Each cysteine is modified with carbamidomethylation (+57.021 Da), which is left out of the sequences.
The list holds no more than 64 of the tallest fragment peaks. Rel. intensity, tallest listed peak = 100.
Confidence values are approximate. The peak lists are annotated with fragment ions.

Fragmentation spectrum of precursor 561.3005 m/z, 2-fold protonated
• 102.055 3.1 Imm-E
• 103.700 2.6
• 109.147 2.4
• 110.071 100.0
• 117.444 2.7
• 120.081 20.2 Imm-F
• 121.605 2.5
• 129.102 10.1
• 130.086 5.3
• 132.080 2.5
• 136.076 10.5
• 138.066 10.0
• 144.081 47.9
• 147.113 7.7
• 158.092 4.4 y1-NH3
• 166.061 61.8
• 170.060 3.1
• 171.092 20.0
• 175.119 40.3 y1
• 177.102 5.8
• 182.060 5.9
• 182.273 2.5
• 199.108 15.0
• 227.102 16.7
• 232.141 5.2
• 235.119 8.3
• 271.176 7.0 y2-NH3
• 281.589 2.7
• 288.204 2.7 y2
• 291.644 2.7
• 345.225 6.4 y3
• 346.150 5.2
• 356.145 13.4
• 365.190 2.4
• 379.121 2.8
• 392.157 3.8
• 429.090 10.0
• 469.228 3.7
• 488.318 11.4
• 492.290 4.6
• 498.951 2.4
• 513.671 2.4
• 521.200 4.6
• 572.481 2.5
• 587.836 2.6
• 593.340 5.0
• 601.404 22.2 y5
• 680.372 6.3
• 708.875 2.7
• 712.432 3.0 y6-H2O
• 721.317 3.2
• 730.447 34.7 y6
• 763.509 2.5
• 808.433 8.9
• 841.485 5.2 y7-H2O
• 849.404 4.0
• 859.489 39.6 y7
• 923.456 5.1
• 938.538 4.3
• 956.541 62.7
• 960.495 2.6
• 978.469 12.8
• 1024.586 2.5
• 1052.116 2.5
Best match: FN(deam)EEKKGIR [0.99]
Formula: C49H80N14O16
Calculated mass: 1120.5877 Da
Share of listed intensity explained: 26%
From protein: Protein zwilch homolog (ZWILCH, Q9H900)
Order taken from the database: F1-N2

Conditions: This one is from Homo sapiens. Recorded for this sample: clinical group: histologically normal; time: adult; material: platelets; extract: SDS-PAGE gel protein fractionation; method: gel fractionation, LTQ Orbitrap Velos; fraction: 17. Enzyme: trypsin. MS/MS fragmentation: HCD.